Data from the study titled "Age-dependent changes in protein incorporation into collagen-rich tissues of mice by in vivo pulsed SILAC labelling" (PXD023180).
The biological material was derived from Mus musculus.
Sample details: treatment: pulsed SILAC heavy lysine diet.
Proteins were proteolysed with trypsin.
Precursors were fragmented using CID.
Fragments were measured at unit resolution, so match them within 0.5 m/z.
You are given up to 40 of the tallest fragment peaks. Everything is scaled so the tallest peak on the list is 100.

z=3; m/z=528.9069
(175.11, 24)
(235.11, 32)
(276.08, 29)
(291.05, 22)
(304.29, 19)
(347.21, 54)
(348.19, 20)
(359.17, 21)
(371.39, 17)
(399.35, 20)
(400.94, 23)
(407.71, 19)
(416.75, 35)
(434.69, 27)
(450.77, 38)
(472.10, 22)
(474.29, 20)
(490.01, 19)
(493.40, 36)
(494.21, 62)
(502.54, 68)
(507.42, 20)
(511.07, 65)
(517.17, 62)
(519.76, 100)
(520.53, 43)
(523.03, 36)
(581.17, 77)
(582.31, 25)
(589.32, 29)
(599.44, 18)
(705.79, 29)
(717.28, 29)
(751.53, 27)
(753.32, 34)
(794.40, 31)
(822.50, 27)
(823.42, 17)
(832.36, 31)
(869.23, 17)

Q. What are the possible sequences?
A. FRVADQDGDSM[Oxidation]ATR (prob. 99%)

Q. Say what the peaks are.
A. [(175.11, "y1"), (276.08, "y2"), (347.21, "y3"), (494.21, "y4"), (581.17, "y5"), (291.05, "y5(2+)"), (753.32, "y7"), (434.69, "y8(2+)"), (304.29, "b2"), (474.29, "b4"), (589.32, "b5"), (717.28, "b6"), (359.17, "b6(2+)"), (832.36, "b7"), (416.75, "b7(2+)"), (502.54, "b9(2+)"), (705.79, "b13(2+)"), (407.71, "b7-H2O(2+)"), (523.03, "precursor-H2O(3+)"), (582.31, "y5 13C")]

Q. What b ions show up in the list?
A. b2, b4, b5, b6, b7, b9 and b13.